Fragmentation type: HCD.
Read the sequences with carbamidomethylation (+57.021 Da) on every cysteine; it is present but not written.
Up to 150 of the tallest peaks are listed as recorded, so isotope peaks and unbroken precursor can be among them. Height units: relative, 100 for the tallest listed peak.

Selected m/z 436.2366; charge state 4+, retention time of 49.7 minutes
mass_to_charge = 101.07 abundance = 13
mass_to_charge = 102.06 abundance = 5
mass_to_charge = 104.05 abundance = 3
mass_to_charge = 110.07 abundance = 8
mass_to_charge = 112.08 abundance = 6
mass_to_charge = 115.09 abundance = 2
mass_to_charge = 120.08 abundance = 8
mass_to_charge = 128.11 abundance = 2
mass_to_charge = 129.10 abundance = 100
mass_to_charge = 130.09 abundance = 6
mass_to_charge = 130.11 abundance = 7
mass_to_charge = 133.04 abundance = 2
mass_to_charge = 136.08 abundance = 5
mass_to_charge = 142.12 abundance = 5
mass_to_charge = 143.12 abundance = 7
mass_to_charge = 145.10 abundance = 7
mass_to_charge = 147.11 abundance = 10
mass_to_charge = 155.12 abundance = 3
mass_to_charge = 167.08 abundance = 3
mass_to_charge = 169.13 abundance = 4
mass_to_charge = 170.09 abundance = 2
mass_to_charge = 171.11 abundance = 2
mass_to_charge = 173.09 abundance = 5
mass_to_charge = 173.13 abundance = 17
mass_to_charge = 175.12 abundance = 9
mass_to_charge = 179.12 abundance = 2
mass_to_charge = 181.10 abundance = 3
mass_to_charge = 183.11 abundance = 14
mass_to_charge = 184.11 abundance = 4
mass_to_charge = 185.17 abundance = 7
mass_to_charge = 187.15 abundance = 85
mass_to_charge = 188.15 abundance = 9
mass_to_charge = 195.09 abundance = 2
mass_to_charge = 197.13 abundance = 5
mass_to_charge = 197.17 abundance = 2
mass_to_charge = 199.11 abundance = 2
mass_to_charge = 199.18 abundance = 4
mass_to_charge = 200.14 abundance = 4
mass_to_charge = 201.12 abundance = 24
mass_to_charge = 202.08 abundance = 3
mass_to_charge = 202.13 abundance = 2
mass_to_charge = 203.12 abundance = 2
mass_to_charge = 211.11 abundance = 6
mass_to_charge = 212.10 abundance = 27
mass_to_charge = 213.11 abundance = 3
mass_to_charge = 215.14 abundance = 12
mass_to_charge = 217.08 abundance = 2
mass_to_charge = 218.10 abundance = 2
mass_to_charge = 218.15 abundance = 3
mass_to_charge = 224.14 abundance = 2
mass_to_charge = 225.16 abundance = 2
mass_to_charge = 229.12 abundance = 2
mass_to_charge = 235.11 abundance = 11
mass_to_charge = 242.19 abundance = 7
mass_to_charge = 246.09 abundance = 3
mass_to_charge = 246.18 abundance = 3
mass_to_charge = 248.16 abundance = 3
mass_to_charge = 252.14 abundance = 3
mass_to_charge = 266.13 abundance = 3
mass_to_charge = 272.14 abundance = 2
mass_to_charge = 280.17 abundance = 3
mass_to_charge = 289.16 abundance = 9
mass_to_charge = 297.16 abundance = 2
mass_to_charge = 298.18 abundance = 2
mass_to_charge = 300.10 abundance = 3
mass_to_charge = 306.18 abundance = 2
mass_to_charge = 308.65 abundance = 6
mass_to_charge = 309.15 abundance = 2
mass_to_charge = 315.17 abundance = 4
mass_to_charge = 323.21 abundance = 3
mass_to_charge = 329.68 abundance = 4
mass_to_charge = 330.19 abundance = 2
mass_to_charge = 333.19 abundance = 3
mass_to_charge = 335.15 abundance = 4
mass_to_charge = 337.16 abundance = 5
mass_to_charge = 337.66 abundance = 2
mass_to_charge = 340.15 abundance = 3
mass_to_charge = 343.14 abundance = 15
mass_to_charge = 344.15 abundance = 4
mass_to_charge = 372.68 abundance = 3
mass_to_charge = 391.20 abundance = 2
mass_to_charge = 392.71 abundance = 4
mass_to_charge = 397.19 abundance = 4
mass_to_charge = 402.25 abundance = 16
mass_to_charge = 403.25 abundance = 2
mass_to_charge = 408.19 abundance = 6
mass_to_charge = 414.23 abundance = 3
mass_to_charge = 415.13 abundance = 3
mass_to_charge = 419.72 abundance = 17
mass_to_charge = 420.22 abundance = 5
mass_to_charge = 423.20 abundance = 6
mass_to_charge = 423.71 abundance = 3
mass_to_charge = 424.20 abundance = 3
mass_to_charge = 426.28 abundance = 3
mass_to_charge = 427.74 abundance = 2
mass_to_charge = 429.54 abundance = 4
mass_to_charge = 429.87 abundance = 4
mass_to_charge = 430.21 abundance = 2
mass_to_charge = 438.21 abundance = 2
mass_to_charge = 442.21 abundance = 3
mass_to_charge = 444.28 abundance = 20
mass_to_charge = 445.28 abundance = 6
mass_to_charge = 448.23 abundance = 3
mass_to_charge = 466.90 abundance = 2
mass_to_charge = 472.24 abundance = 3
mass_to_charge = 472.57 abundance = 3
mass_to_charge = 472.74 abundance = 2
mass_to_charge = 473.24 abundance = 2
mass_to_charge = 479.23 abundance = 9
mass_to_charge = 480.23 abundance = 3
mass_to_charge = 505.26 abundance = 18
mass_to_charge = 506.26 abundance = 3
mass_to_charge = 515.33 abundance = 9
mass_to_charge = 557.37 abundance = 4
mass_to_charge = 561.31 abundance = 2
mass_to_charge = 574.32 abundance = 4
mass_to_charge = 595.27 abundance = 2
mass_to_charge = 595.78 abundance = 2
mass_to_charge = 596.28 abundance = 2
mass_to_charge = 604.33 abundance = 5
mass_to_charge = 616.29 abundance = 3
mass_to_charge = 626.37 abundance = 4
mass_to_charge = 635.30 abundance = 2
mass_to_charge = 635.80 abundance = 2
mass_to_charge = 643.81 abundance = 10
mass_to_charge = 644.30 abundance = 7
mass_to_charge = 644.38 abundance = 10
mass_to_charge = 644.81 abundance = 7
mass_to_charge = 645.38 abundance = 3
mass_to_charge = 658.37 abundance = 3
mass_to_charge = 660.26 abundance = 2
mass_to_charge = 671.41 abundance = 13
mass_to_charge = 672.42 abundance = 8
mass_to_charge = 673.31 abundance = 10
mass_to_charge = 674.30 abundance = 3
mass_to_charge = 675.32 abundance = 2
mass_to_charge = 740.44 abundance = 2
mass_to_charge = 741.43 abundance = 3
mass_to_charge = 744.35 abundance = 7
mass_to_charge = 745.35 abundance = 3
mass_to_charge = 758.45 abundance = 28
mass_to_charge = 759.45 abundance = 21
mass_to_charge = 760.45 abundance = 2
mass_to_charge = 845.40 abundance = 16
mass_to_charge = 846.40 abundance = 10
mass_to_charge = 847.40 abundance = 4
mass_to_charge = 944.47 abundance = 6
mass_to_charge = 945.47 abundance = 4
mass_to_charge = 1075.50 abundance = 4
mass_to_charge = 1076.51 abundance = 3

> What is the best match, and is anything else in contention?
TLLKPNMVTAGHACTK
Reliability: almost certain

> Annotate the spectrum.
147.11  y1
248.16  y2
408.19  y3
479.23  y4
616.29  y5
308.65  y5^2
673.31  y6
337.16  y6^2
744.35  y7
372.68  y7^2
845.40  y8
423.20  y8^2
944.47  y9
472.74  y9^2
1075.50  y10
397.19  y11^3
643.81  y12^2
429.54  y12^3
472.24  y13^3
215.14  b2
129.10  y1-H2O
130.09  y1-NH3
635.30  y12-NH3^2
197.13  b2-H2O
187.15  a2
266.13  int(AGH)
343.14  int(PNM)
442.21  int(PNMV)
104.05  Imm-M
110.07  Imm-H
133.04  Imm-C(cam)
130.11  y1-H2O iso1
188.15  a2 iso1
309.15  y5^2 iso1
337.66  y6^2 iso1
344.15  int(PNM) iso1
423.71  y8^2 iso1
429.87  y12^3 iso1
430.21  y12^3 iso2
472.57  y13^3 iso1
473.24  y9^2 iso1
480.23  y4 iso1
635.80  y12-NH3^2 iso1
745.35  y7 iso1
846.40  y8 iso1
847.40  y8 iso2
945.47  y9 iso1
1076.51  y10 iso1

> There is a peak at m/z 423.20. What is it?
m/z 423.20, ion y8^2, the last 8 residues (TAGHACTK), charge 2+.

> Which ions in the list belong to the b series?
b2.